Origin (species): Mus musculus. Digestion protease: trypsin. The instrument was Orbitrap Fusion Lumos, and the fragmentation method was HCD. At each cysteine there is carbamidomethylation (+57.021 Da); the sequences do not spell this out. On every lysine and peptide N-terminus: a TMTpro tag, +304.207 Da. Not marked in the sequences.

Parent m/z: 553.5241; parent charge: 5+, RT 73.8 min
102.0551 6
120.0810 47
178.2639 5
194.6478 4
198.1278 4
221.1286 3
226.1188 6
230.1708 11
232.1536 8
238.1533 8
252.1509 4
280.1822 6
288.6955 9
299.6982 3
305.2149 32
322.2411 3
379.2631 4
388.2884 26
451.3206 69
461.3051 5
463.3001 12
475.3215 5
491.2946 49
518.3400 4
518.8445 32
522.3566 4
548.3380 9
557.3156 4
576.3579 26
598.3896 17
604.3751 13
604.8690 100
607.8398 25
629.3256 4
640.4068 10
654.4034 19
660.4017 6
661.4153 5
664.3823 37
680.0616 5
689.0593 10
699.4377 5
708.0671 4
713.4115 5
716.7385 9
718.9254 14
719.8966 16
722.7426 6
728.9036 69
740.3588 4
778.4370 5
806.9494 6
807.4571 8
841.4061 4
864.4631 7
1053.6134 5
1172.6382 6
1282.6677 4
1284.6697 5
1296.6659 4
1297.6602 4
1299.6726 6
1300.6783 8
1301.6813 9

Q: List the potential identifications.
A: WLKDGVELTREETFK [0.99]

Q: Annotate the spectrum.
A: y1 at 451.3206 | y2 at 598.3896 | y2 2+ at 299.6982 | y3 at 699.4377 | y6 2+ at 557.3156 | y7 2+ at 607.8398 | y8 2+ at 664.3823 | y9 2+ at 728.9036 | y10 2+ at 778.4370 | y11 2+ at 806.9494 | y12 2+ at 864.4631 | b1 at 491.2946 | b2 at 604.3751 | b3 2+ at 518.8445 | b4 2+ at 576.3579 | b5 2+ at 604.8690 | b6 2+ at 654.4034 | b7 2+ at 718.9254 | b12 3+ at 689.0593 | b13 3+ at 722.7426 | y9-H2O 2+ at 719.8966 | a1 at 463.3001 | KD internal at 548.3380 | imm(E) at 102.0551 | imm(F) at 120.0810 | cleaved tag at 305.2149 | y11 2+ M+1 at 807.4571

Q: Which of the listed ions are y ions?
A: y1, y2, y3, y6, y7, y8, y9, y10, y11 and y12.